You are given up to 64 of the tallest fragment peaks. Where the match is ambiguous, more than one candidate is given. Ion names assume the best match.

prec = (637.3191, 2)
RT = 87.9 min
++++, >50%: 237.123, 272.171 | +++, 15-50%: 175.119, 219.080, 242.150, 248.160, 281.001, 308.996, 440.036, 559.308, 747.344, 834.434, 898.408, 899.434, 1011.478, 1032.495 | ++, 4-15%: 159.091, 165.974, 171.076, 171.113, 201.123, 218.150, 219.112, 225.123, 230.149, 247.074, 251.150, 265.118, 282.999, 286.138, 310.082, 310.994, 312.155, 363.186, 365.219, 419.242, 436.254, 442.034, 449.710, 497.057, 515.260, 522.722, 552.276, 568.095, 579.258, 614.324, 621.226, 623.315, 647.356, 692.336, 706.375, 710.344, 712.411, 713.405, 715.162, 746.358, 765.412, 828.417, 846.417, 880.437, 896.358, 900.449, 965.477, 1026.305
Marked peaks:
159.091 imm W
175.119 y1
225.123 b2-NH3
242.150 b2
747.344 y7
846.417 y8
1032.495 y9
Top hit: LQWVGPEMSAR
Assignment confidence: probable
Other candidates: none in contention
Mods: none | Precursor error: -3.8 ppm | Protein match: Mycothiol-dependent maleylpyruvate isomerase metal-binding domain-containing protein (SPO0581, Q5LVW4) | Location: 116-126 | Stretches of unproven order: L1-Q2, G5-A10
Likely co-fragmented peptide: TYMDDTIAFAK (2+, m/z 638.30): y2 218.150, b2 265.118, y3 365.219, y4 436.254, y7 765.412, y8 880.437, y9 1011.478

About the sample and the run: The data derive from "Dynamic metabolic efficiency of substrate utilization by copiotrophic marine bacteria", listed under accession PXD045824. Organisms in this study: Alteromonas macleodii and Ruegeria pomeroyi DSS-3. Proteolytic enzyme: trypsin. Spectra from Orbitrap Fusion.